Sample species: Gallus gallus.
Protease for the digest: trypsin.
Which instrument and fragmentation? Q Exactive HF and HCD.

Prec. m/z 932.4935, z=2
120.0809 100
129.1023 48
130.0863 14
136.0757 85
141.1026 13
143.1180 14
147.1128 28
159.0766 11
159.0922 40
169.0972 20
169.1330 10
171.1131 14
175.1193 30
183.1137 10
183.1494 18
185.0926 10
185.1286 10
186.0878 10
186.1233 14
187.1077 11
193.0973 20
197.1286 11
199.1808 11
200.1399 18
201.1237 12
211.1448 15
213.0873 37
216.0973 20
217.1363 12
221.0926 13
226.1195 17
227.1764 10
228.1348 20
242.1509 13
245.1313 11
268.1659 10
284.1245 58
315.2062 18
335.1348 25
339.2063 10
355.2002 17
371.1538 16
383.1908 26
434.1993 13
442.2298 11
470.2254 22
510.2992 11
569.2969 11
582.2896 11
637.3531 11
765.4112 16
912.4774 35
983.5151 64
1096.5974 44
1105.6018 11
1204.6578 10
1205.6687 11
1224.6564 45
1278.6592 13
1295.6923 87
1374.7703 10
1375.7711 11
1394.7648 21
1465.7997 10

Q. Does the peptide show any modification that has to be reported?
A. None.

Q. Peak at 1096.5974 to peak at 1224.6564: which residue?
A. Delta = 128.0590; match: glutamine (Q) (residue mass 128.0586).

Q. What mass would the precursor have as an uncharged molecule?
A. The calculation (m/z − 1.00728) × 2 returns 1862.972 Da.

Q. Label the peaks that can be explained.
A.
- imm. F, 120.0809
- b2-H2O, 169.0972
- y1, 175.1193
- b2, 187.1077
- int(AVA), 242.1509
- int(PDA), 284.1245
- int(SPDA), 371.1538
- int(PDAV), 383.1908
- a5, 442.2298
- b5, 470.2254
- b6, 569.2969
- int(PDAVAQ), 582.2896
- y5, 637.3531
- y6, 765.4112
- y7, 912.4774
- y8, 983.5151
- y9, 1096.5974
- y10, 1224.6564
- y11-NH3, 1278.6592
- y11, 1295.6923
- y12, 1394.7648
- y13, 1465.7997

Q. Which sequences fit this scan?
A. VSPDAVAQLAFQMAFLR [firm]

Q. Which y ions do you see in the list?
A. y1, y5, y6, y7, y8, y9, y10, y11, y12 and y13.